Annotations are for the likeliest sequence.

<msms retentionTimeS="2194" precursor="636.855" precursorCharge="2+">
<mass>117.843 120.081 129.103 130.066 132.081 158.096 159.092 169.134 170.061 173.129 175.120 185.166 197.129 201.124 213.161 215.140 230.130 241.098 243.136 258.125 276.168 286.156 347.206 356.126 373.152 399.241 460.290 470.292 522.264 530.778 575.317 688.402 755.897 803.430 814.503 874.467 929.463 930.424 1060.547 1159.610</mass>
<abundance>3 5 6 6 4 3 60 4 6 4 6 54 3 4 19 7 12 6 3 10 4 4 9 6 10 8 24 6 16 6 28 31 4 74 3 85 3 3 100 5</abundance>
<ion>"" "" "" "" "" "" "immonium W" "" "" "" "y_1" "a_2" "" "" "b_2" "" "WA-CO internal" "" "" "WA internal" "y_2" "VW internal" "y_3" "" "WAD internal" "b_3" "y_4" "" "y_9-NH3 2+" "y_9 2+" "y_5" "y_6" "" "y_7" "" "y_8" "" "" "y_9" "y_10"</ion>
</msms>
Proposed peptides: {"LVWADIDLATR": "near certain"}
Calculated monoisotopic mass: 1271.6874 Da; Intensity explained: 86%; Bonds covered: 10 of 10; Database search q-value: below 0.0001; Protein: Aminotransferase, DegT/DnrJ/EryC1/StrS family (DVU_0352, Q72F62); Neutral mass: 1271.695 Da; Order taken from the database: none

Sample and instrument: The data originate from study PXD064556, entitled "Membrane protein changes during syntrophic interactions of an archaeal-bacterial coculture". Organisms in this study: Nitratidesulfovibrio vulgaris str. Hildenborough and Methanococcus maripaludis S2. Cleaved with trypsin. Measured on Orbitrap Exploris 480 (HCD).